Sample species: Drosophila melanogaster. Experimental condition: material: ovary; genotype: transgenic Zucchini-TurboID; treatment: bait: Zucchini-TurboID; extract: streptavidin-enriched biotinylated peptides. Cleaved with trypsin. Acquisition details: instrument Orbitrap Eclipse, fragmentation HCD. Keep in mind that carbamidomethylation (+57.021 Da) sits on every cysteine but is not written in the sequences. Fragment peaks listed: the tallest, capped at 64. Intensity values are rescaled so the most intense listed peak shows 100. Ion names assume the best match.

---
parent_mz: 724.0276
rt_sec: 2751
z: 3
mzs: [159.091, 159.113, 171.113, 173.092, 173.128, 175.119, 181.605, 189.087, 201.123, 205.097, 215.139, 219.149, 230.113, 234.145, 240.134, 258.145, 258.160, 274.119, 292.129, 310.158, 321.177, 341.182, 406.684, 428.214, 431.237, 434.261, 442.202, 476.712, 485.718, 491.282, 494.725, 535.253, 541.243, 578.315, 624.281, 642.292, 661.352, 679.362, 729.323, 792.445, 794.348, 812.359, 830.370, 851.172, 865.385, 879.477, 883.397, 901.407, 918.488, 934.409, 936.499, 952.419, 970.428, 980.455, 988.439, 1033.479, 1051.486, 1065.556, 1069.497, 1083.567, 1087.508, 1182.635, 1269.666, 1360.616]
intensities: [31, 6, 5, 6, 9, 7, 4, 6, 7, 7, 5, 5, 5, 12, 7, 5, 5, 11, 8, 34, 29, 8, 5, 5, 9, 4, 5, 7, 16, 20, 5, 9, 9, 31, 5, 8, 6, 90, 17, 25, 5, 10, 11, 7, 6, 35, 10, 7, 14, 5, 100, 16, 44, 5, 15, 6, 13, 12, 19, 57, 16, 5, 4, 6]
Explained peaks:
  234.15 y2 +SK
  321.18 y3 +S
  434.26 y4 +I
  491.28 y5 +G
  578.32 y6 +S
  679.36 y7 +T
  792.45 y8 +I
  879.48 y9 +S
  936.50 y10 +G
  1083.57 y11 +F
  1182.64 y12 +V
  1269.67 y13 +S
  189.09 b2 +ST
  729.32 b5 +GEK[+226.0776]
  830.37 b6 +T
  901.41 b7 +A
  988.44 b8 +S
  494.73 b8++
  1087.51 b9 +V
  661.35 y7-H2O
  431.24 y9-H2O++
  918.49 y10-H2O
  1065.56 y11-H2O
  812.36 b6-H2O
  406.68 b6-H2O++
  883.40 b7-H2O
  442.20 b7-H2O++
  970.43 b8-H2O
  485.72 b8-H2O++
  1069.50 b9-H2O
  535.25 b9-H2O++
  1360.62 b12-H2O
  171.11 GI internal
  173.09 TA internal
  173.13 SI-CO internal
  201.12 SI internal
  205.10 FG internal
  215.14 IT internal
  240.13 ASV-H2O internal
  258.15 ASV internal
  274.12 FGS-H2O internal
  292.13 FGS internal
  541.24 GEK[+226.0776] internal
  642.29 TGEK[+226.0776] internal
Top candidate: STGEK[+226.0776]TASVFGSITSGISSK (confidence 85%)
Mods: biotinylation on K5 | Chemical formula: C92H152N24O34S | Calculated mass: 2169.0623 Da | Mass error: -0.6 ppm | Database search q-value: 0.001 | Neutral mass: 2169.061 Da